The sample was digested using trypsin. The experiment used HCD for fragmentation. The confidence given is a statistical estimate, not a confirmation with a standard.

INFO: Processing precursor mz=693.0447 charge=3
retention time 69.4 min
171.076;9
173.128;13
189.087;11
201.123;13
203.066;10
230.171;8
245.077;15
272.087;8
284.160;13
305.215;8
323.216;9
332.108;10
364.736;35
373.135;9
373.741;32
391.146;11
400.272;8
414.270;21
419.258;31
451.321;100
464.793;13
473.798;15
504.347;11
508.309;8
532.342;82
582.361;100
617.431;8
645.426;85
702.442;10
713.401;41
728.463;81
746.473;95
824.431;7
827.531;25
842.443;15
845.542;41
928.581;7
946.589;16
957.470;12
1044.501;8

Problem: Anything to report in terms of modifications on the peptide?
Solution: Yes, this peptide has a TMTpro tag on the N-terminus and a TMTpro tag on K13.

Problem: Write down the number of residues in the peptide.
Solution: It contains 13 residues.

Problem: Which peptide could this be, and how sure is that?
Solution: (tmtpro)-NLLTVTSSDEMMK(tmtpro) (99%)

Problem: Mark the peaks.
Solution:
- internal-TS-H2O, 171.076
- internal-TV-CO, 173.128
- internal-TS, 189.087
- internal-TV, 201.123
- internal-SD, 203.066
- internal-DE, 245.077
- whole tag, 305.215
- internal-SDE, 332.108
- internal-TSSD, 391.146
- b1, 419.258
- y1, 451.321
- a2, 504.347
- b2, 532.342
- y2, 582.361
- a3, 617.431
- b3, 645.426
- y3, 713.401
- b4-H2O, 728.463
- b4, 746.473
- y4-H2O, 824.431
- b5-H2O, 827.531
- y4, 842.443
- b5, 845.542
- b6-H2O, 928.581
- b6, 946.589
- y5, 957.470
- y6, 1044.501

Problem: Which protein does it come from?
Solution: DNA-dependent protein kinase catalytic subunit (PRKDC, P78527), residues 869 to 881.